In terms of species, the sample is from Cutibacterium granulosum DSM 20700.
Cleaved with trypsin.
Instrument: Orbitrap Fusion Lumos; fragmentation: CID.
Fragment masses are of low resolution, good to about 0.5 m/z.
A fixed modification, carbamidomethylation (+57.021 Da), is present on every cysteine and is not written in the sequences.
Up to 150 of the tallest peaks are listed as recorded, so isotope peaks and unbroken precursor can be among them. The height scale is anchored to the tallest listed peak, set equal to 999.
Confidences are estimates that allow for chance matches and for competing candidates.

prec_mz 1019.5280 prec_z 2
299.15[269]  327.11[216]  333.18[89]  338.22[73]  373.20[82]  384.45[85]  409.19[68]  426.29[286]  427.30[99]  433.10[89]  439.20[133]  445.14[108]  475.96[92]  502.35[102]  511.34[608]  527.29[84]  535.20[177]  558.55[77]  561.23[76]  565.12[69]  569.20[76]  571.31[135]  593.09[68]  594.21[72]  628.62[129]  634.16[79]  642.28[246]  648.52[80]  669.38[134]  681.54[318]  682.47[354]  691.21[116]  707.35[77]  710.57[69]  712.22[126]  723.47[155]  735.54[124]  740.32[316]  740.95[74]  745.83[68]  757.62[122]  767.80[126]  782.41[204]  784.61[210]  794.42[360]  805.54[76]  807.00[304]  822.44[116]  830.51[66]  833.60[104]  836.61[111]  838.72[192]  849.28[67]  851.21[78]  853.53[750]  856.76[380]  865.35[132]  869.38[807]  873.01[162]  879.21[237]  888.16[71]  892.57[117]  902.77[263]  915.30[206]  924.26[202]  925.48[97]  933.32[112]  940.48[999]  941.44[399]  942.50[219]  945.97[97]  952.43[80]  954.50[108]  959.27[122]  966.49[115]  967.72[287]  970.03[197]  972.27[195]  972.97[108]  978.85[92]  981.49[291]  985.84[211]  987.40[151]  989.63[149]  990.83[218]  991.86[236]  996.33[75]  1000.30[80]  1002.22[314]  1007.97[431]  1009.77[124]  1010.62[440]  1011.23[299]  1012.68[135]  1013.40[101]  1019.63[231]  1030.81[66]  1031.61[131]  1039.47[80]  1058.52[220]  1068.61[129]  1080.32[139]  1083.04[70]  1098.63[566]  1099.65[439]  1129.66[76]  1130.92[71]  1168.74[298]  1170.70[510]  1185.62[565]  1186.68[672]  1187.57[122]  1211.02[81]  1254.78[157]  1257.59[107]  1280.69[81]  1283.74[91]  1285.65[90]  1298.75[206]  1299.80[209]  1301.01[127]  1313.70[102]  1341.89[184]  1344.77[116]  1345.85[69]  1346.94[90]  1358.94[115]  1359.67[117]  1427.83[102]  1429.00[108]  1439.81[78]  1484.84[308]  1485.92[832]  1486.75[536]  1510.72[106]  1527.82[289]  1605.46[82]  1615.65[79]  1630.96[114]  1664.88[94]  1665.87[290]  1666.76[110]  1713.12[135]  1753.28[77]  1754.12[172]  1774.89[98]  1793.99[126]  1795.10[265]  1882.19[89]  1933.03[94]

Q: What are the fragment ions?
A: [(511.34, "y4"), (681.54, "y6"), (782.41, "y7"), (869.38, "y8"), (1098.63, "y11"), (1185.62, "y12"), (1298.75, "y13"), (1427.83, "y14"), (1484.84, "y15"), (807.00, "y16(2+)"), (856.76, "y17(2+)"), (327.11, "b2"), (426.29, "b3"), (740.32, "b6"), (853.53, "b7"), (1527.82, "b15"), (1664.88, "b16"), (1280.69, "y13-H2O"), (409.19, "b3-NH3"), (594.21, "b5-NH3"), (723.47, "b6-NH3"), (1774.89, "b17-H2O"), (299.15, "a2"), (940.48, "b8 or y9"), (1010.62, "parent-H2O(2+)"), (427.30, "b3+i"), (1099.65, "y11+i"), (1299.80, "y13+i"), (1429.00, "y14+i")]

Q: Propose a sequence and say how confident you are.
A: YYVKGEISSAASTGLHQAR
Reliability: 99%

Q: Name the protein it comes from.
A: 2-oxoisovalerate dehydrogenase (L860_12795, A0A9X5LRG9), residues 182 to 200; the same sequence is also encoded elsewhere (other genes: 2).

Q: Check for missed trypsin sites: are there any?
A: 1 in total, after K4.